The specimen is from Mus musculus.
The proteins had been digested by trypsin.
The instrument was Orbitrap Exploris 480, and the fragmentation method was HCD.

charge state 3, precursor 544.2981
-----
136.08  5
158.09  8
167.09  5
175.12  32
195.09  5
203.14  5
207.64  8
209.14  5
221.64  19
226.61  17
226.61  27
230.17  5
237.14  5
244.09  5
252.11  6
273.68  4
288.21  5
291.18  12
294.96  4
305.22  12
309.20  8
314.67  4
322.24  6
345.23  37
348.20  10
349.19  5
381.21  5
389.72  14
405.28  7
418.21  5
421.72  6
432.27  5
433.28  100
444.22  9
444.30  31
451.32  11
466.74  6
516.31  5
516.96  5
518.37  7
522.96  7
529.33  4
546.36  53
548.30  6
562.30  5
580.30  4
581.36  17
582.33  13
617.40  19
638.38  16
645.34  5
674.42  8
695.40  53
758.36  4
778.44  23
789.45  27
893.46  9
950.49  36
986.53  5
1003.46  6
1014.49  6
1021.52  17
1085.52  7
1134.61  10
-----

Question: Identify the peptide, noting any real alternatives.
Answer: (tmtpro)-QIAGDM(ox)GGHVGIR
Conf.: 0.99
Not ruled out: none found

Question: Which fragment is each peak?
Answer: 433.28 [b1], 546.36 [b2], 695.40 [y7], 345.23 [y3], 950.49 [y10-CH4SO], 175.12 [y1], 444.30 [y4], 789.45 [b5], 778.44 [y8-CH4SO], 617.40 [b3], 1021.52 [y11-CH4SO], 581.36 [y5], 638.38 [y6], 389.72 [y8-CH4SO++], 291.18 [y5++], 305.22 [cleaved tag], 1134.61 [y12-CH4SO], 348.20 [y7++], 893.46 [y9-CH4SO], 674.42 [b4], 158.09 [y1-NH3], 518.37 [a2], 405.28 [a1], 522.96 [prec-CH4SO+++], 1085.52 [y11], 1014.49 [y10], 421.72 [y8++], 252.11 [int. GGH], 244.09 [int. AGD], 288.21 [y2], 195.09 [int. GH], 986.53 [b8-CH4SO], 167.09 [int. GH-CO], 237.14 [int. HV], 209.14 [int. HV-CO], 529.33 [b2-NH3]

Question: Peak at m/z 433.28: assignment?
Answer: m/z 433.28: b1, the first residue (Q), charge 1+.

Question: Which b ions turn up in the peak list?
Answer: b1, b2, b3, b4 and b5.

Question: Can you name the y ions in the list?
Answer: y1, y2, y3, y4, y5, y6, y7, y8, y10 and y11.

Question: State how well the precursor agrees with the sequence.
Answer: With a calculated m/z of 544.2933, the error comes to +8.8 ppm.